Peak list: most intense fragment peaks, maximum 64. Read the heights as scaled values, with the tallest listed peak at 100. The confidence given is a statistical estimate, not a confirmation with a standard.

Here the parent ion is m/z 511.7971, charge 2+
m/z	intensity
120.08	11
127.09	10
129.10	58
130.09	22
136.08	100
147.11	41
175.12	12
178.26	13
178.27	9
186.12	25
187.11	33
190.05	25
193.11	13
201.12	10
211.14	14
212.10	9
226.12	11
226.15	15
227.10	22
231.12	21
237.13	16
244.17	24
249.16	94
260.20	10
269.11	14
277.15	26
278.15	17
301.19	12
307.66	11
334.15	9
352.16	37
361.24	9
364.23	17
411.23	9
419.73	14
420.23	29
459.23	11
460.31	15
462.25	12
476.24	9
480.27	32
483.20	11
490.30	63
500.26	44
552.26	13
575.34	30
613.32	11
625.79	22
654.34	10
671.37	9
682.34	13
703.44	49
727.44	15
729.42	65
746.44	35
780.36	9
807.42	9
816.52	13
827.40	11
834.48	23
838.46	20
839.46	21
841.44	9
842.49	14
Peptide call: YLK[+43.0058]DVTLK
Confidence in the match: 80%
Competing matches: [+43.0058]-YLKDVTLK (confidence 10%)
Measured neutral mass: 1021.580 Da
Peak annotations for the leading candidate: 129.10 y(1)-18; 130.09 y(1)-17; 136.08 Y immonium; 147.11 y(1); 249.16 a(2); 260.20 y(2); 277.15 b(2); 361.24 y(3); 460.31 y(4); 575.34 y(5); 729.42 y(6)-17; 746.44 y(6)

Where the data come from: Sample: Mus musculus. Experimental condition: material: kidney; time: adult; extract: 80S ribosome (monosome) proteins. Proteolysis was carried out with trypsin. The instrument in this experiment was Orbitrap Fusion Lumos; ions were fragmented by HCD.